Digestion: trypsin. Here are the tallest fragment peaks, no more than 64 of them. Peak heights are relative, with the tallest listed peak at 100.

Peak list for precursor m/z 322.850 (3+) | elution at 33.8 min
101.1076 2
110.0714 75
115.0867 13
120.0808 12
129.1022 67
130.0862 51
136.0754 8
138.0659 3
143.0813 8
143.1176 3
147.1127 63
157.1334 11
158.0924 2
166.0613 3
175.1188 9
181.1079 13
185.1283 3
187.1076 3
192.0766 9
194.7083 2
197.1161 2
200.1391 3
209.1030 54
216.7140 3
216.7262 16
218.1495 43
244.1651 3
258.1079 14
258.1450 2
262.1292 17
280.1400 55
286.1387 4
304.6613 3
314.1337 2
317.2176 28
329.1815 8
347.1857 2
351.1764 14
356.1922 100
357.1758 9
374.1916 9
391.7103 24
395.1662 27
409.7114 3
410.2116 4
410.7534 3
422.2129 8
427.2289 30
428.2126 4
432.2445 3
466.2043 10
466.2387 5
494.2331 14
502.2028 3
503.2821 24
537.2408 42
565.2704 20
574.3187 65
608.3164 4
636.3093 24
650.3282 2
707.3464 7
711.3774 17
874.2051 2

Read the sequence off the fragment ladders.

The precursor's neutral mass is 965.528 Da, given m/z 322.850 and charge 3+.

Here is the y series, read from the C-terminus and starting from water plus a proton (19.018):
y1 147.1127: +128.0949 = K
y2 218.1495: +71.0368 = A
y3 317.2176: +99.0681 = V
y4 432.2445: +115.0269 = D
y5 503.2821: +71.0376 = A
y6 574.3187: +71.0366 = A
y7 711.3774: +137.0587 = H
Subtract the last y ion from the whole peptide (MH+): 255.16 = possibly R + V

b ladder, starting at 1.007 for a proton, read from the N-terminus:
b2 185.1283: +184.1210 = possibly A + L/I
b 650.3282: +465.1999 = an unread stretch
Final b -> MH+ less water: 298.20 = an unread stretch

The complement of y 711.3774 lies 71.04 from b 185.1283: A

What the steps support is {184.1210}AHAADVAK; they leave the rest open.

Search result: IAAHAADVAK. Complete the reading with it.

184.1210 Da is IA, whose residues add up to 184.121.
Peptide mass: 965.529 Da (calculated).

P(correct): 0.99
Ions assigned: 101.1076 (immonium K), 110.0714 (immonium H), 115.0867 (int. AA-CO), 129.1022 (y1-H2O+), 130.0862 (y1-NH3+), 143.0813 (int. AA), 147.1127 (y1+), 157.1334 (a2+), 181.1079 (int. AH-CO), 185.1283 (b2+), 197.1161 (b4++), 200.1391 (y2-H2O+), 209.1030 (int. AH), 218.1495 (y2+), 258.1079 (int. AAD), 280.1400 (int. AAH), 286.1387 (int. ADV), 317.2176 (y3+), 347.1857 (y7-H2O++), 351.1764 (int. AAHA), 356.1922 (y7++), 357.1758 (int. AADV), 391.7103 (y8++), 395.1662 (int. HAAD), 427.2289 (y9++), 432.2445 (y4+), 503.2821 (y5+), 574.3187 (y6+), 650.3282 (b7+), 711.3774 (y7+)